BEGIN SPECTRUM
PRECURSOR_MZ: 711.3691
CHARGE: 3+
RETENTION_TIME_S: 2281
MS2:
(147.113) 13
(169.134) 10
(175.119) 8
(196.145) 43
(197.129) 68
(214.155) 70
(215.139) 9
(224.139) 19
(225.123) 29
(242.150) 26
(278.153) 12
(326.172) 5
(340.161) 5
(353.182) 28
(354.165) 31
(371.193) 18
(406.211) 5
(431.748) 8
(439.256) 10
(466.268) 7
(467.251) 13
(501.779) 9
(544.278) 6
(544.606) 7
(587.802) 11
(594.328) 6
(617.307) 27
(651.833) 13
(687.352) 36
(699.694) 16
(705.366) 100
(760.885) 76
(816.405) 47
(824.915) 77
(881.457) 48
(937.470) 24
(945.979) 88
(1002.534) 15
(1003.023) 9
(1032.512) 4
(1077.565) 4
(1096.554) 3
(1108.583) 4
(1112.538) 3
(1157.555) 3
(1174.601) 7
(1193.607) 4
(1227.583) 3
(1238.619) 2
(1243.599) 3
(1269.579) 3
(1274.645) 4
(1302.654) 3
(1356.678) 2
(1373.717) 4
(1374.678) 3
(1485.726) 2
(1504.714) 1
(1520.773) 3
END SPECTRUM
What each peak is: 147.113 y1 +K | 278.153 y2 +M | 406.211 y3 +Q | 617.307 y5 +PN | 501.779 y8++ +RKT | 1174.601 y10 +GD | 587.802 y10++ | 1302.654 y11 +Q | 651.833 y11++ | 687.352 y12++ +A | 1520.773 y13 +F | 760.885 y13++ | 824.915 y14++ +Q | 881.457 y15++ +I | 945.979 y16++ +E | 242.150 b2 +QI | 371.193 b3 +E | 1356.678 y12-NH3 | 816.405 y14-NH3++ | 937.470 y16-NH3++ | 224.139 b2-H2O | 225.123 b2-NH3 | 353.182 b3-H2O | 354.165 b3-NH3 | 466.268 b4-H2O | 467.251 b4-NH3 | 594.328 b5-H2O | 1112.538 b10-H2O | 214.155 a2 | 705.366 precursor-H2O+++ | 340.161 int. PNQ
Sequences that fit:
- QIEIQFAQGDRKTPNQMK (confident, 99%)
Chemical formula: C91H150N28O29S; Monoisotopic mass: 2131.0844 Da; Share of listed intensity explained: 77%; Protein match: Serine/arginine-rich splicing factor 10 (Srsf10, Q9R0U0); Protein positions: 80-97; Taxon: Mus musculus; Neutral mass: 2131.085 Da; Order not shown by the fragments: Q1-I2, G9-D10, R11-T13, P14-N15

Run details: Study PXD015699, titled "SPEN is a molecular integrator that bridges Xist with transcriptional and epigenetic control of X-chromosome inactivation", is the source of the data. The analysed material came from Mus musculus. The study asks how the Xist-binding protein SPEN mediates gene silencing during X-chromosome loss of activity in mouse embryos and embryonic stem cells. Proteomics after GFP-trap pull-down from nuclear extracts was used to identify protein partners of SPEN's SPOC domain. Recorded for this sample: material: nuclear extract; extract: GFP-trap immunoprecipitate. Enzymatic digestion was performed using trypsin. Spectra from Q Exactive HF-X, fragmentation method HCD.